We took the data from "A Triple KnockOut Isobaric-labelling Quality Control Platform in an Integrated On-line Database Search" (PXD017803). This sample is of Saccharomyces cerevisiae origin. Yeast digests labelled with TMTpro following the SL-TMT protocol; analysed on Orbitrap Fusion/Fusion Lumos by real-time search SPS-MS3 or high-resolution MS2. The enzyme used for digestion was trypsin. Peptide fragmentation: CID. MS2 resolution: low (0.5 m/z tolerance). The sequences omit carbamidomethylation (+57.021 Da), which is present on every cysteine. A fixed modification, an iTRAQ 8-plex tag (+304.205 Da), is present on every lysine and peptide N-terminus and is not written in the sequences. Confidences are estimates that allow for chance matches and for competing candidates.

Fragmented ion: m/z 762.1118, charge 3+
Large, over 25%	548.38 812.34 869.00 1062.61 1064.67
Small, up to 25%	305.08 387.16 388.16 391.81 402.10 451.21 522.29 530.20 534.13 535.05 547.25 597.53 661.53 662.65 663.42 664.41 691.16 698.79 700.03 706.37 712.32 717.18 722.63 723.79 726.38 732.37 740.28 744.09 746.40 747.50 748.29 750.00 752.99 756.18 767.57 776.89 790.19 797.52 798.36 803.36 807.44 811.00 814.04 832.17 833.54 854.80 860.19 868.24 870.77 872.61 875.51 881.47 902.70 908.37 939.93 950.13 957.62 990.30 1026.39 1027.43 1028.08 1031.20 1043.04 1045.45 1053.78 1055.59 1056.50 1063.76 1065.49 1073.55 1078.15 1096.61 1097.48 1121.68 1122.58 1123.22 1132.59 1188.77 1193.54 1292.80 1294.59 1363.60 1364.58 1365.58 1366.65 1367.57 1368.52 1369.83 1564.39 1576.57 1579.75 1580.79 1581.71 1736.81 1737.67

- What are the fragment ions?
  y1 +K at 451.21 | y2 +P at 548.38 | y3 +I at 661.53 | y4 +A at 732.37 | y5 +T at 833.54 | y8 +PEE at 1188.77 | y9^2 +K at 811.00 | y10^2 +E at 875.51 | y11^2 +E at 939.93 | b3 +TEE at 664.41 | b4 +K at 1096.61 | b5 +P at 1193.54 | b7^2 +EE at 726.38 | b8^2 +T at 776.89 | b9^2 +A at 812.34 | b10 +I at 1736.81 | b10^2 at 869.00 | b9-H2O^2 at 803.36 | y3 M+1 at 662.65 | b4 M+1 at 1097.48 | b10 M+1 at 1737.67

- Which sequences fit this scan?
  - TEEKPEETAIPK 0.99

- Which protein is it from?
  Mitochondrial distribution and morphology protein 38 (MDM38, Q08179), residues 437 to 448.

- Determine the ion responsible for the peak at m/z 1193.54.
  The ion observed at m/z 1193.54 is b5. It represents the first 5 residues (TEEKP), charge 1+.

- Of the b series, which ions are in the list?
  b3, b4, b5, b7, b8, b9 and b10.